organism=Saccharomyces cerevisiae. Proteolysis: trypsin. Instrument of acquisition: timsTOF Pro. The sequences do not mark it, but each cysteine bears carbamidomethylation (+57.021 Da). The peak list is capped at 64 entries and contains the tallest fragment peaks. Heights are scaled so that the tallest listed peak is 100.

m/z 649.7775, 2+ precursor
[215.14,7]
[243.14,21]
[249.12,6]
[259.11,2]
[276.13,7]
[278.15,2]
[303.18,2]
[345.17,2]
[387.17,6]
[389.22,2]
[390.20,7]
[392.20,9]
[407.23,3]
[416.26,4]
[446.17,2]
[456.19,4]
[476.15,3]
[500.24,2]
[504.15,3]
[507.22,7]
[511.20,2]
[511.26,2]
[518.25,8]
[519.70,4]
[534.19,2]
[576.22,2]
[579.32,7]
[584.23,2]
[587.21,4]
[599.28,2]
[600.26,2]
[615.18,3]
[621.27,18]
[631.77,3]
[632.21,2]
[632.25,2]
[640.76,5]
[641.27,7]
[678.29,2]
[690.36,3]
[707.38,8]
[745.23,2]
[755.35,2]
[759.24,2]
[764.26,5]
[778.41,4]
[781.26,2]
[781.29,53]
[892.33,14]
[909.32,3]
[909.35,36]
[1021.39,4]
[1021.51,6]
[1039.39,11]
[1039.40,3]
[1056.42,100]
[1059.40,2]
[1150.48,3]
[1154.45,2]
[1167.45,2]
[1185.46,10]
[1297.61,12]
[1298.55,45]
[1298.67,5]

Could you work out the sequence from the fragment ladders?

The precursor appears at m/z 649.7775 with charge 2+; its neutral mass is 1297.540 Da.

We read the y series from the C-terminus, starting from water plus a proton (19.018):
y2 278.15: +259.13 = possibly K + M (order not shown)
y3 392.20: +114.05 = N
y4 507.22: +115.02 = D
y5 621.27: +114.05 = N
y6 781.29: +160.02 = C(+57.02)
y7 909.35: +128.06 = Q
y8 1056.42: +147.07 = F
y9 1185.46: +129.04 = E
The whole peptide (MH+) lies 113.09 above the last y ion, matching L/I

b ladder as read from the N-terminus, with a proton (1.007) as the base:
b2 243.14: +242.13 = possibly E + L/I, or K + N (order not shown)
b3 390.20: +147.06 = F
b4 518.25: +128.05 = Q
b5 678.29: +160.04 = C(+57.02)
b ion 1021.39: +343.10 = a gap (residues unknown)
Gap from the last b ion to MH+ - H2O: 259.15 = possibly K + M (order not shown)

From these steps alone: LEFQCNDN<259.13>. Any L could be I.

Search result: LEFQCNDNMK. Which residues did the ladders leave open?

MK accounts for the 259.13 gap (calc. 259.135).
The peptide's calculated mass is 1297.543 Da.

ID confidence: 99%
Annotated peaks: a(2) 215.14, b(2) 243.14, int(FQ) 276.13, y(2) 278.15, b(3) 390.20, y(3) 392.20, y(7)-H2O++ 446.17, b(4)-H2O 500.24, int(CNDN) 504.15, y(4) 507.22, b(4) 518.25, y(8)-H2O++ 519.70, y(9)-H2O++ 584.23, y(5) 621.27, precursor-H2O++ 640.76, precursor-H2O++ 13C 641.27, b(5) 678.29, y(6)-NH3 764.26, y(6) 781.29, y(7)-NH3 892.33, y(7) 909.35, b(8) 1021.39, y(8)-NH3 1039.40, y(8) 1056.42, y(9)-H2O 1167.45, y(9) 1185.46, precursor 1298.55